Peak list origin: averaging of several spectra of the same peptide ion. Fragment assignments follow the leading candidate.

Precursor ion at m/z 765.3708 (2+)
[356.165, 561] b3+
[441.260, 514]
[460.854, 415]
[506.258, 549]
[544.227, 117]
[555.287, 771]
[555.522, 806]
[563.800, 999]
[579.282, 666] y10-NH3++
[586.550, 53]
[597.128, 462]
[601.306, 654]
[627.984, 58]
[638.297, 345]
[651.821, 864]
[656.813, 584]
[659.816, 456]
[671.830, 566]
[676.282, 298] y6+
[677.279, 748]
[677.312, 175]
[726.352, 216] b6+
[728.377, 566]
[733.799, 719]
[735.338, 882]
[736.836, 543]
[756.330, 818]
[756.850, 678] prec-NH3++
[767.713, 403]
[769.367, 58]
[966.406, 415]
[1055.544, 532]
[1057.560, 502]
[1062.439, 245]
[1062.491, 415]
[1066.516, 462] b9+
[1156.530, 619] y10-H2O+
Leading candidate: AFHLEQKPDSSDR
Confidence: 90%
Mods: none
Calculated mass: 1528.7270 Da
Share of listed intensity explained: 19%
Bond coverage: 4 of 12
Order not shown by the fragments: A1-H3, L4-Q6, P8-D9, S10-R13

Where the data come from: In terms of species, the sample is from Zea mays. Method used for fragmentation: CID.